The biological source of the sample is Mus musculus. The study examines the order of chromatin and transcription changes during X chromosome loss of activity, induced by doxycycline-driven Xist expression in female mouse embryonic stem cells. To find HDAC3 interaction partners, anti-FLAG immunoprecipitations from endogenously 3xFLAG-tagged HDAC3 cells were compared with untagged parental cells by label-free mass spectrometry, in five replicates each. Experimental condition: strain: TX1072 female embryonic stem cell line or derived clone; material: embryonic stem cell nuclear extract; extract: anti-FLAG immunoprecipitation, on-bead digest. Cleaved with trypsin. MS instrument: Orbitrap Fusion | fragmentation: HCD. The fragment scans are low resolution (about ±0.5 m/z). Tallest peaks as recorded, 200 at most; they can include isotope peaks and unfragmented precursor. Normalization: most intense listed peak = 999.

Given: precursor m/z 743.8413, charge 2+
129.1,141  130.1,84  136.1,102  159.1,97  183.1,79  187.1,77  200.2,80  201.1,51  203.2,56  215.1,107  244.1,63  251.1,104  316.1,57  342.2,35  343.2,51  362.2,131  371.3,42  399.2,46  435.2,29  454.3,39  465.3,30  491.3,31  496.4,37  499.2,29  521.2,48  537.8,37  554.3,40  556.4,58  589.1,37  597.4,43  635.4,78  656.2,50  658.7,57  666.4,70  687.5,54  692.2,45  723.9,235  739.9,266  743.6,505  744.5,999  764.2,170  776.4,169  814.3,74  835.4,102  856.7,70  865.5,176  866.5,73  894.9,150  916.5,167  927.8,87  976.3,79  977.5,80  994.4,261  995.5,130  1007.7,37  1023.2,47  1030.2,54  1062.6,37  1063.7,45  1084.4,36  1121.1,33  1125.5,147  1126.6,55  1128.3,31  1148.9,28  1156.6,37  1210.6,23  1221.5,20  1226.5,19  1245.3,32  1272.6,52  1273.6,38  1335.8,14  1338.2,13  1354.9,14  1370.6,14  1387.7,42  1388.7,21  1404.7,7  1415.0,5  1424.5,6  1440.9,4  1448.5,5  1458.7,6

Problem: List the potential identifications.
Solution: {"VDFMETENSSSIK": "very high, 99%"}

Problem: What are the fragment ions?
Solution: 521.2 is y5 | 635.4 is y6 | 764.2 is y7 | 865.5 is y8 | 994.4 is y9 | 1125.5 is y10 | 1272.6 is y11 | 1387.7 is y12 | 215.1 is b2 | 362.2 is b3 | 129.1 is y1-H2O | 1370.6 is y12-NH3 | 187.1 is a2 | 465.3 is a4 | 866.5 is y8 M+1 | 995.5 is y9 M+1 | 1126.6 is y10 M+1 | 1273.6 is y11 M+1 | 1388.7 is y12 M+1

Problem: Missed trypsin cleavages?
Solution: Zero missed sites.

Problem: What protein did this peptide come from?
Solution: RecQ-like DNA helicase BLM (Blm, O88700), residues 1192 to 1204.

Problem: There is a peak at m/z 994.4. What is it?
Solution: Assignment for m/z 994.4: y9, i.e. the last 9 residues (ETENSSSIK), charge 1+.